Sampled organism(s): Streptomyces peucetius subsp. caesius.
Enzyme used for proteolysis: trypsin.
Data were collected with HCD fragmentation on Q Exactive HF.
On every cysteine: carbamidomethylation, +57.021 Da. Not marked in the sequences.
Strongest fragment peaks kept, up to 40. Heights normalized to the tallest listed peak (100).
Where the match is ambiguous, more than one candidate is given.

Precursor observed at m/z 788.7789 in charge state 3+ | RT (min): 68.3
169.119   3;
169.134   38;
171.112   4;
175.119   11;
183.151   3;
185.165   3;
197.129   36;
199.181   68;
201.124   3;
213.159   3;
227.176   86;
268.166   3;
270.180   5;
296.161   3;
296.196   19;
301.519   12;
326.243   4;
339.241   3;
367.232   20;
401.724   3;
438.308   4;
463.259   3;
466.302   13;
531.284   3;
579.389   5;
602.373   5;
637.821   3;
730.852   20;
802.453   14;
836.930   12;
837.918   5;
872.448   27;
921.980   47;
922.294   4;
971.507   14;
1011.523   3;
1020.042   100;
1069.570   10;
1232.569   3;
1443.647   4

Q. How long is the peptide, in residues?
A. The peptide has 22 residues.

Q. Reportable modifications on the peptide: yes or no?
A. No reportable modification.

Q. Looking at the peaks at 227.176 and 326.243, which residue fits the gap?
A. The distance between the peaks is 99.067, which fits the residue mass of valine (V), 99.068.

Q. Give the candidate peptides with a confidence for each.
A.
1) LLVPVVAVLGEVEEDAETGLRR 0.99

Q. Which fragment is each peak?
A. y19 2+ at 1020.042 | b2 at 227.176 | a2 at 199.181 | y17 2+ at 921.980 | int(VP-CO) at 169.134 | int(VP) at 197.129 | y16 2+ at 872.448 | y13 2+ at 730.852 | int(PVVA) at 367.232 | int(VPV) at 296.196 | y7 at 802.453 | y18 2+ at 971.507 | int(PVVAV) at 466.302 | y15 2+ at 836.930 | y1 at 175.119 | y20 2+ at 1069.570 | int(PVVAVL) at 579.389 | int(VVA) at 270.180 | y5 at 602.373 | b3 at 326.243 | int(VA) at 171.112 | int(LV-CO) at 185.165 | y19-NH3 2+ at 1011.523 | int(LV) at 213.159 | y11 2+ at 637.821